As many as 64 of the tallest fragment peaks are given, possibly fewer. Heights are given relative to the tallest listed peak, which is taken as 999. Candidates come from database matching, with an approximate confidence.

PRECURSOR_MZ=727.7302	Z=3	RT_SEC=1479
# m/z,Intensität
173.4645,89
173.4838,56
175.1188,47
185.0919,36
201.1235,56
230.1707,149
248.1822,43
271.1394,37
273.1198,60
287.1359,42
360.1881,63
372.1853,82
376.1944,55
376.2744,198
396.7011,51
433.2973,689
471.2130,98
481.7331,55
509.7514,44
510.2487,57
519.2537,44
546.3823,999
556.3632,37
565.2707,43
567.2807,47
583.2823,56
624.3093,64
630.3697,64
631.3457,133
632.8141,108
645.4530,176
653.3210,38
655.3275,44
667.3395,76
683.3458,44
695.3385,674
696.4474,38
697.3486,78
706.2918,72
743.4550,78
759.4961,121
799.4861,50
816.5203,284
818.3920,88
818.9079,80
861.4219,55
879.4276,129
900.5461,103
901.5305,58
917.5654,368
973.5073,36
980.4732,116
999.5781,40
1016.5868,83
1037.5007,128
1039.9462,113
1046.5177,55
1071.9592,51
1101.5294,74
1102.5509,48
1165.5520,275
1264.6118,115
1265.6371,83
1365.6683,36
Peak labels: y1 +K[+229.1629] 376.27, y2 +G 433.30, y3 +L 546.38, y4 +V 645.45, y5 +N 759.50, y6 +G 816.52, y7 +T 917.57, b2 +[+229.1629]-W[+3.9949]M[+15.9949] 567.28, b3 +G 624.31, b4 +A 695.34, b6 +PS 879.43, b7 +T 980.47, b8 +G 1037.50, b9 +Q 1165.55, b10 +V 1264.61, b11 +T 1365.67, y6-17 799.49, y7-17 900.55, b4-64 631.35, b6-18 861.42, internal PS 185.09, internal VT 201.12, internal GNV 271.14, internal TGN 273.12, internal TGQ 287.14, internal VTGN 372.19, whole tag 230.17
Best candidate: [+229.1629]-W[+3.9949]M[+15.9949]GAPSTGQVTGNVLGK[+229.1629]
Reliability: high, 90%
Modifications: a TMT 6/10/11-plex tag on the N-terminus, oxidation to kynurenine on W1, oxidation on M2 and a TMT 6/10/11-plex tag on K17 | Elemental formula: C89[13C]8H159N23[15N]2O29S | Calculated monoisotopic mass: 2180.1665 Da | Mass error: +1.0 ppm | Share of listed intensity explained: 70% | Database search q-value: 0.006 | Protein's organism: Chlamydomonas reinhardtii | Observed mass: 2180.169 Da | Stretches of unproven order: W1-M2, P5-S6

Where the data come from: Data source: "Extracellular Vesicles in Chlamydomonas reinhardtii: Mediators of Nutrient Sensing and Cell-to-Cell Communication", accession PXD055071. The origin of the sample is Chlamydomonas reinhardtii. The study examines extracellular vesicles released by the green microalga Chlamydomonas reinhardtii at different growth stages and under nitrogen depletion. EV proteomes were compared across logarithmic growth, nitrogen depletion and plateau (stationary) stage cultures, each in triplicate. Experimental condition: material: extracellular vesicles from culture medium. Proteins were cut into peptides with trypsin. The fragmentation method was HCD, and the measurements were made on Orbitrap Fusion.